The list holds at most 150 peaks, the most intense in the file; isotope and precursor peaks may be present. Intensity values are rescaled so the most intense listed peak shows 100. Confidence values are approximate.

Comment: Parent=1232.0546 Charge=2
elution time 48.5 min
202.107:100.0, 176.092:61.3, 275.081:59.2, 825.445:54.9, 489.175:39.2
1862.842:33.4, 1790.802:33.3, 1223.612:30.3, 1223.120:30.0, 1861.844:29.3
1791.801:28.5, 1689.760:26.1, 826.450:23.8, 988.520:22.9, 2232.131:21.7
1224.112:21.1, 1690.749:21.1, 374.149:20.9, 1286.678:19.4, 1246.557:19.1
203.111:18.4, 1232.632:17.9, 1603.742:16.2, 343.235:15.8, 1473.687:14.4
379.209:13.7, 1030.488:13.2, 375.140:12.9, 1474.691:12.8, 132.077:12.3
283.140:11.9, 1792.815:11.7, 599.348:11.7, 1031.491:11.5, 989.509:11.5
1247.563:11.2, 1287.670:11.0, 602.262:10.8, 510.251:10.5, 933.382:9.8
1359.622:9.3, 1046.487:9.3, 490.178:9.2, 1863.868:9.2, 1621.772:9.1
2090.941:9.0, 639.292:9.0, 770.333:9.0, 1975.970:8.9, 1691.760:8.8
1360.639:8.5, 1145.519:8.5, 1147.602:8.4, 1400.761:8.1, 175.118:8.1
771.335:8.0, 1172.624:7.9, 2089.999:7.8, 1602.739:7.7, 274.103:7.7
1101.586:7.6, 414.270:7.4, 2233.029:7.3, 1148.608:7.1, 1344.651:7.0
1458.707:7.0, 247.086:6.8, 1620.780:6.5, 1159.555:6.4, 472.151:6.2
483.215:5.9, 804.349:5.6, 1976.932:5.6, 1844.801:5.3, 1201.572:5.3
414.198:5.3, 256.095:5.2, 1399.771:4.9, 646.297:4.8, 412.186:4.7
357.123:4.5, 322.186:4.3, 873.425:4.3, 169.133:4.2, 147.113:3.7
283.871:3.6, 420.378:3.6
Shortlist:
1. NC[Carbamidomethyl]VDIATSENLTDFLMEMGFR, 99%
Modifications: carbamidomethylation on C2
Molecular formula: C104H163N27O36S3
Precursor mass error: +1.2 ppm
Intensity explained: 40%
Cleavages seen: 17 of 20
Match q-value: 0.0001
Protein's organism: Homo sapiens
Measured neutral mass: 2462.095 Da
Assigned peaks:
mz,ion
175.118,y1
247.086,a2
275.081,b2
322.186,y2
357.123,b3-NH3
374.149,b3
379.209,y3
472.151,b4-NH3
489.175,b4
490.178,b4 iso1
510.251,y4
602.262,b5
639.292,y5
770.333,y6
771.335,y6 iso1
1030.488,y8
1031.491,y8 iso1
1145.519,y9
1246.557,y10
1247.563,y10 iso1
1473.687,y12
1474.691,y12 iso1
1602.739,y13
1689.760,y14
1690.749,y14 iso1
1691.760,y14 iso2
1790.802,y15
1791.801,y15 iso1
1792.815,y15 iso2
1844.801,y16-NH3
1861.844,y16
1862.842,y16 iso1

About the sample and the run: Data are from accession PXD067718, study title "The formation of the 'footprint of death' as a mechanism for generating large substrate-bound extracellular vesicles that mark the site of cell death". The sample was sourced from Homo sapiens. Experimental condition: strain: A431; treatment: BH3-mimetic cocktail (ABT-737 plus S63845); dose: 2.5 µM ABT-737, 0.5 µM S63845. Proteolytic enzyme: trypsin. Mass spectrometer: Orbitrap Eclipse. Fragmentation method: HCD.